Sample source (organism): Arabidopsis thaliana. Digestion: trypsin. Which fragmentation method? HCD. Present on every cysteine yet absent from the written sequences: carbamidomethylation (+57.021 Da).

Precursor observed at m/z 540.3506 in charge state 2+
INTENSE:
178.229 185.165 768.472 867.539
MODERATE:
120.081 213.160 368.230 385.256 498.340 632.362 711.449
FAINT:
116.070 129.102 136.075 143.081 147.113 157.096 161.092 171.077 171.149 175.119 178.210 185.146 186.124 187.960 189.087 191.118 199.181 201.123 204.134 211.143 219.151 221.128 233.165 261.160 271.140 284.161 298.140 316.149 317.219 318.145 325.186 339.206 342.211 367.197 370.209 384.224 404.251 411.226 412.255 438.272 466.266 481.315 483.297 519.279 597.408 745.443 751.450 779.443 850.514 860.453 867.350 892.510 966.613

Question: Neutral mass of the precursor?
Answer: Subtract 1.00728 from the m/z and multiply the result by 2: 1078.687 Da.

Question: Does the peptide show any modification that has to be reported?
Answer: Nope.

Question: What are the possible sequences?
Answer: LVVGNVLPLR
Confidence: very strong
Runners-up: n/a

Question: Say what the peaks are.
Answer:
int(VG-CO)	129.102
int(VG)	157.096
y1	175.119
a2	185.165
int(LP)	211.143
b2	213.160
int(VGN)	271.140
y3-NH3	368.230
int(VVGN)	370.209
int(GNVL)	384.224
y3	385.256
b5-NH3	466.266
y4-NH3	481.315
b5	483.297
y4	498.340
y5	597.408
y6	711.449
y7-NH3	751.450
y7	768.472
y8-NH3	850.514
y8	867.539
y9	966.613

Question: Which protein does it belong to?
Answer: Large ribosomal subunit protein uL2z (RPL8A, P46286), residues 96 to 105; the same sequence is also encoded elsewhere (other genes: 1).

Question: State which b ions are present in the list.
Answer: b2 and b5.